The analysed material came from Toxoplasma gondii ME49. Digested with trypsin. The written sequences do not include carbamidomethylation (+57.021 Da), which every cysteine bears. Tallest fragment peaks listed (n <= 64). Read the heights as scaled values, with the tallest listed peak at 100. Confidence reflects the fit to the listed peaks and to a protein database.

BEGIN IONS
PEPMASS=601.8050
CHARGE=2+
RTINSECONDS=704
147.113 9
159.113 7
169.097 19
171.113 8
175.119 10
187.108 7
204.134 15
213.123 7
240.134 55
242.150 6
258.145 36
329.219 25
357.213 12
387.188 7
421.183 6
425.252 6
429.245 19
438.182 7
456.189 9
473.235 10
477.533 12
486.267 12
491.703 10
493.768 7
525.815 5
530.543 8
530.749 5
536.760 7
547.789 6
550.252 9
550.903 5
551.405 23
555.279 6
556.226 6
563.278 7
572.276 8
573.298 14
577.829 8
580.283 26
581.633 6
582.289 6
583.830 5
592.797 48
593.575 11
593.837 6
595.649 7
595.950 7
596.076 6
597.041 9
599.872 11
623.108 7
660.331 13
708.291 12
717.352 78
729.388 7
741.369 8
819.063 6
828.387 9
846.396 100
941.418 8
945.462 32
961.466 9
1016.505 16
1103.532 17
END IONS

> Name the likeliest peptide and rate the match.
VSAVEGSSGPGAGK [99%]

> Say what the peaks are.
y1 at 147.113, y2 at 204.134, y5 at 429.245, y6 at 486.267, y7 at 573.298, y8 at 660.331, y10 at 846.396, y11 at 945.462, y11^2 at 473.235, y12 at 1016.505, y13 at 1103.532, b2 at 187.108, b3 at 258.145, b4 at 357.213, y10-H2O at 828.387, b2-H2O at 169.097, b3-H2O at 240.134, a2 at 159.113, a4 at 329.219, prec-H2O^2 at 592.797, internal AV at 171.113, internal SAVE at 387.188

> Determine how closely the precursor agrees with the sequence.
Referenced to the computed m/z of 601.8042, the error is +1.3 ppm.

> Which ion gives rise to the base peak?
The peak at m/z 846.396 is the ion y10, which here means the last 10 residues (EGSSGPGAGK), charge 1+.

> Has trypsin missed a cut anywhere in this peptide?
There are none.

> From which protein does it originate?
P21-carboxy-terminal region-binding protein (TGME49_228490, S8F1L1), residues 325 to 338.